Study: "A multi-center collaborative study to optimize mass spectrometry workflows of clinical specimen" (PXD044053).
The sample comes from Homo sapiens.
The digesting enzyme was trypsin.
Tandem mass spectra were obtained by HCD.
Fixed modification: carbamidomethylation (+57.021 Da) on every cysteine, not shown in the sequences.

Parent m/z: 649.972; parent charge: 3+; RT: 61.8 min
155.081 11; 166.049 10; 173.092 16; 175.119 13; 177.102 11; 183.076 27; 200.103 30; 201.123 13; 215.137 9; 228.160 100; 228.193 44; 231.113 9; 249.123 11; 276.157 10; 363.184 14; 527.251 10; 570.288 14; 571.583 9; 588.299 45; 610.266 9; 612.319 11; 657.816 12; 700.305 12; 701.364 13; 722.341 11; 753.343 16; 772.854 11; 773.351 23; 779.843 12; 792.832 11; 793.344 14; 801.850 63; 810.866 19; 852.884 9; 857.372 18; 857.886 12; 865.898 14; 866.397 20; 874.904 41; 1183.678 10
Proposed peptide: AQGFTEDTIVFLPQTDK with a calcium ion in place of two protons (+37.947 Da); the site is not settled, 0.40 or other, 0.60
Precursor neutral mass: 1946.894 Da
Fragment matches: 363.184 is y3, 588.299 is y5, 657.816 is y11^2, 722.341 is y12^2, 772.854 is y13^2, 874.904 is y15^2, 200.103 is b2, 173.092 is y3-H2O^2, 570.288 is y5-H2O, 865.898 is y15-H2O^2, 866.397 is y15-NH3^2, 183.076 is b2-NH3